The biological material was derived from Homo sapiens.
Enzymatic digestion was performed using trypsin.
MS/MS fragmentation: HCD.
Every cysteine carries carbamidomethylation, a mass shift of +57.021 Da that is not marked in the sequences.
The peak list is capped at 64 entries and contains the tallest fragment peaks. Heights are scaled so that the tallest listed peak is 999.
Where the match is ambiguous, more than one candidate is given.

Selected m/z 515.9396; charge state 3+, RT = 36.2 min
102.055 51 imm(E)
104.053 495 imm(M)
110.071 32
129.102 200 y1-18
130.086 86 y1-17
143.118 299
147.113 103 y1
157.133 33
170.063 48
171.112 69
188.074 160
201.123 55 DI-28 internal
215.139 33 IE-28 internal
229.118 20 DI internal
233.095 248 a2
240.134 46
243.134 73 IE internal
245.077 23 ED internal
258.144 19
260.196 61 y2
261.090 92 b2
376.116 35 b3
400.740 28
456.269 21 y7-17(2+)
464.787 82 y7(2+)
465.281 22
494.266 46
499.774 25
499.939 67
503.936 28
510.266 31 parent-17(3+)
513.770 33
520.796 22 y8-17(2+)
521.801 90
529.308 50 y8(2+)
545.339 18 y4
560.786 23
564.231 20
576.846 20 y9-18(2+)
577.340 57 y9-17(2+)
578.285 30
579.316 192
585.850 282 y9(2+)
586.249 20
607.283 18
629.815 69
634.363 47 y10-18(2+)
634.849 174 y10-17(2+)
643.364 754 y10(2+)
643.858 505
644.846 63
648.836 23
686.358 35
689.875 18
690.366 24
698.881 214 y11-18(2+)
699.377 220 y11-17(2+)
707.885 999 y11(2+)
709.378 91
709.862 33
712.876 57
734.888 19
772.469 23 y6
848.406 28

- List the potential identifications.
  MEDIERQVRELK (secure, 99%)

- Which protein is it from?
  Structural maintenance of chromosomes protein 3 (SMC3, Q9UQE7), residues 267 to 278.

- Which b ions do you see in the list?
  b2 and b3.